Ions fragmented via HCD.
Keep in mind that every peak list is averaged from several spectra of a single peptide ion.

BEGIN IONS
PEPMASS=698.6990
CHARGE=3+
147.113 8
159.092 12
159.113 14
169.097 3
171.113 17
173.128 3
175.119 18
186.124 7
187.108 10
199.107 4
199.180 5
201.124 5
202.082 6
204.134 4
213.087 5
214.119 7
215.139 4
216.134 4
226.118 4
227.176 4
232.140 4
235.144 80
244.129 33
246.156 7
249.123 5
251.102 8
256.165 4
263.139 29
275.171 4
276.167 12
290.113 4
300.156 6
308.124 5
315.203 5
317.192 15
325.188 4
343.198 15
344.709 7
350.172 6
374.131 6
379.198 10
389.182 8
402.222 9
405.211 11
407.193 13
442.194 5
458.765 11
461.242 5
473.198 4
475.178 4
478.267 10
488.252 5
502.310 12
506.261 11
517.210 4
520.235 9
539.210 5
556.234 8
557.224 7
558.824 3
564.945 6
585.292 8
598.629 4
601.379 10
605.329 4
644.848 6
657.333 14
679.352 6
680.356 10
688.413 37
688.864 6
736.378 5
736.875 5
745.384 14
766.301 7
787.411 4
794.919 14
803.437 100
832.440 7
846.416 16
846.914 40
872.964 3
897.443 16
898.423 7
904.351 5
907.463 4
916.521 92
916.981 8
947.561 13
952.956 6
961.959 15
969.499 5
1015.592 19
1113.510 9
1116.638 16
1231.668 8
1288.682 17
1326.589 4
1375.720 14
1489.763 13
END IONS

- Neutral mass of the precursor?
  2093.075 Da, from (m/z − 1.00728) × 3.

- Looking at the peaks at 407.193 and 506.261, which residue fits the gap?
  The separation is 99.068, consistent with valine (V) at residue mass 99.068.

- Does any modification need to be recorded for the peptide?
  Yes, it bears carboxymethylation on K17.

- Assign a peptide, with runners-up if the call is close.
  VYSGVVNSGDTVLNSVK[+58.0055]AAR - near certain

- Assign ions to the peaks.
  159.113  SV-CO internal
169.097  SV-H2O internal
173.128  TV-CO internal
175.119  y(1)
186.124  VN-CO internal
187.108  SV internal
201.124  TV internal
202.082  NS internal
214.119  VN internal
226.118  SGV-H2O internal
235.144  a(2)
244.129  SGV internal
246.156  y(2)
251.102  YS internal
256.165  GVV internal
263.139  b(2)
290.113  YSG-H2O internal
308.124  YSG internal
317.192  y(3)
343.198  SGVV internal
350.172  b(3)
374.131  NSGD internal
379.198  a(4)
389.182  b(4)-H2O
402.222  y(7)²⁺
407.193  b(4)
458.765  y(8)²⁺
478.267  a(5)
488.252  b(5)-H2O
506.261  b(5)
558.824  y(10)²⁺
605.329  b(6)
644.848  y(12)²⁺
679.352  y(13)-H2O²⁺
736.378  y(14)-H2O²⁺
736.875  y(14)-NH3²⁺
745.384  y(14)²⁺
794.919  y(15)²⁺
803.437  y(7)
872.964  y(17)²⁺
916.521  y(8)
1015.592  y(9)
1116.638  y(10)
1231.668  y(11)
1288.682  y(12)
1375.720  y(13)
1489.763  y(14)

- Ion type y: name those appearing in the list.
  y1, y2, y3, y7, y8, y9, y10, y11, y12, y13, y14, y15 and y17.

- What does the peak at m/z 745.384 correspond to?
  The ion y(14)²⁺ accounts for m/z 745.384: the last 14 residues (NSGDTVLNSVKAAR), charge 2+.

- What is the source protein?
  Elongation factor G (fusA, P0A6M8), residues 338 to 357.